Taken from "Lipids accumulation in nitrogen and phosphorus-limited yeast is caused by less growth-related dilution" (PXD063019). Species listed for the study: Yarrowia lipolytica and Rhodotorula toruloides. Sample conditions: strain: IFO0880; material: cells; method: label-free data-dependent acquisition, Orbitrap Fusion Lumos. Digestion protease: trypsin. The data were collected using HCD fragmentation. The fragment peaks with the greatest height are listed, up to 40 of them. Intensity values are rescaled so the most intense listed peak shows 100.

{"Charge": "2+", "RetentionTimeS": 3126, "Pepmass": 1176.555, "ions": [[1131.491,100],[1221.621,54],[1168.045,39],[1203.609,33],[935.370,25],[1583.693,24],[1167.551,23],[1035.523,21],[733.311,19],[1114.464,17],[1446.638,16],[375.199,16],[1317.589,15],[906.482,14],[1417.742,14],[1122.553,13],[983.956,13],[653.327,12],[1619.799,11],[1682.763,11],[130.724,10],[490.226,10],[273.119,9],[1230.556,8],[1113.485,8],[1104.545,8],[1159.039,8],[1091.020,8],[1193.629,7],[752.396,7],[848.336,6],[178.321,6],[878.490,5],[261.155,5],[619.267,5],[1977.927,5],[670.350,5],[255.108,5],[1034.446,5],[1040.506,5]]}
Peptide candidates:
#1 GNTIGNIVHESVPVSDNEDNNK (99%)
Share of listed intensity explained: 95% | Bonds covered: 17 of 21 | Measured neutral mass: 2351.095 Da | Order not shown by the fragments: G1-N2, G5-I7, N21-K22
Marked peaks: 1131.491 [y10] | 1221.621 [b12] | 1168.045 [p-17^2] | 1203.609 [b12-18] | 935.370 [y8] | 1583.693 [y14] | 1167.551 [p-18^2] | 1035.523 [b10] | 733.311 [y6] | 1114.464 [y10-17] | 1446.638 [y13] | 375.199 [y3] | 1317.589 [y12] | 906.482 [b9] | 1417.742 [b14] | 1122.553 [b11] | 983.956 [y18^2] | 653.327 [b7-17] | 1619.799 [b16] | 1682.763 [y15] | 490.226 [y4] | 273.119 [b3] | 1230.556 [y11] | 1113.485 [y10-18] | 1104.545 [b11-18] | 1091.020 [y20^2] | 1193.629 [a12] | 752.396 [b8-17] | 848.336 [y7] | 261.155 [y2] | 619.267 [y5] | 1977.927 [b19] | 670.350 [b7] | 255.108 [b3-18] | 1034.446 [y9] | 1040.506 [y19^2]